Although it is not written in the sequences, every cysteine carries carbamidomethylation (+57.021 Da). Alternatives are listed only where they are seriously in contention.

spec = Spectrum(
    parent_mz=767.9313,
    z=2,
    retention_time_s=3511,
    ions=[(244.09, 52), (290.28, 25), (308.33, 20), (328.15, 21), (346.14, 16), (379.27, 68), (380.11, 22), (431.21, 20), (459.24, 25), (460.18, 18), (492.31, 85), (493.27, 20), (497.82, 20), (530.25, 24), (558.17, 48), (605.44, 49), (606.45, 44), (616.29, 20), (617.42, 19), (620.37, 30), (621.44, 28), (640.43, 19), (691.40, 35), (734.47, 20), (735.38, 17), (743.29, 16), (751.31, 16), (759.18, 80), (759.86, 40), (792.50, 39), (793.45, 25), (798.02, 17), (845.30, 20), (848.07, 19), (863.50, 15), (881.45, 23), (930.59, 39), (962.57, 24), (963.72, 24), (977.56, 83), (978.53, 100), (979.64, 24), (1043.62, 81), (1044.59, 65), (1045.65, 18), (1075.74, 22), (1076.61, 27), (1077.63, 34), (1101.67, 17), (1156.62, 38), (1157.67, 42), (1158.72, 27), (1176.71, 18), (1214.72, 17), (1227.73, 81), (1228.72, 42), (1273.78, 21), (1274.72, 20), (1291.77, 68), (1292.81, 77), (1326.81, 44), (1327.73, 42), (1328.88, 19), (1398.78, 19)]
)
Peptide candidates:
* HAVALLEEVLTDPK 99%
Modified residues: none; Formula: C69H115N17O22; Monoisotopic mass: 1533.8403 Da; Measured neutral mass: 1533.848 Da
Assignments: 244.09 y2 | 290.28 b3-H2O | 308.33 b3 | 379.27 b4 | 380.11 b4 M+1 | 492.31 b5 | 493.27 b5 M+1 | 605.44 b6 | 734.47 b7 | 759.18 precursor-H2O 2+ | 863.50 b8 | 930.59 y8 | 962.57 b9 | 1043.62 y9 | 1044.59 y9 M+1 | 1075.74 b10 | 1156.62 y10 | 1176.71 b11 | 1227.73 y11 | 1228.72 y11 M+1 | 1273.78 b12-H2O | 1274.72 b12-H2O M+1 | 1291.77 b12 | 1326.81 y12 | 1327.73 y12 M+1

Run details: The sample material stems from Cutibacterium granulosum DSM 20700. The sample was digested using trypsin. The instrument was Orbitrap Fusion Lumos, and the fragmentation method was CID. Fragment tolerance: 0.5 m/z.